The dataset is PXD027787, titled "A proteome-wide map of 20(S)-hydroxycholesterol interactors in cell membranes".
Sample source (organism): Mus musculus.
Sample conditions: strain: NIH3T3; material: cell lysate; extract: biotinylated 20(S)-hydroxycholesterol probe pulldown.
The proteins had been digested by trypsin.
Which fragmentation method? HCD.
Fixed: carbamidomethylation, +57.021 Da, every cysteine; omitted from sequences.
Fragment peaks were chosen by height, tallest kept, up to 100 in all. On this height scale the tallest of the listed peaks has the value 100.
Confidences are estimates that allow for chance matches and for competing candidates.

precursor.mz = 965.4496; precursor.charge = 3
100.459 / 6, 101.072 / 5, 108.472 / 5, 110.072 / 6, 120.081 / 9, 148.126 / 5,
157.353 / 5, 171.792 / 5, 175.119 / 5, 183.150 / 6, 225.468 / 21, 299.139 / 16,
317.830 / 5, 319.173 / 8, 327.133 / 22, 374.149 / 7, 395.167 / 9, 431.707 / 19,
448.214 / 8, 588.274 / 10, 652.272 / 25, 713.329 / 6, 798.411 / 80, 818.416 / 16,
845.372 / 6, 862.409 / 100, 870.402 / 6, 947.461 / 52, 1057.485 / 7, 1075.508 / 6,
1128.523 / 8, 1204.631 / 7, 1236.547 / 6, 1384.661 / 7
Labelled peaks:
mz,ion
175.12,y1+ +R
319.17,y3+ +SG
448.21,y4+ +E
652.27,y6+ +GM(ox)
862.41,y8+ +PL
431.71,y8++
1075.51,y10+ +NV
327.13,b2+ +YY
818.42,b6+
947.46,b7+ +E
1384.66,b11+
588.27,y6-CH4SO+
798.41,y8-CH4SO+
845.37,y8-NH3+
299.14,a2+
374.15,CNV internal
395.17,HQE internal
713.33,PPENFQ internal
101.07,immonium Q
110.07,immonium H
120.08,immonium F
First choice: YYLIHQEPPENFQCNVPLGM(ox)ESGR - very likely, 90%
Backbone bonds with an ion: 10 of 23 | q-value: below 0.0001 | Protein match: Neuropilin-2 (Nrp2, O35375) | Position in protein: 264-287 | Species: Mus musculus | Precursor neutral mass: 2893.327 Da | Order not fixed by the main ion series: L3-Q6, P8-N11, F12-C14, N15-V16, P17-L18, G19-M20, S22-G23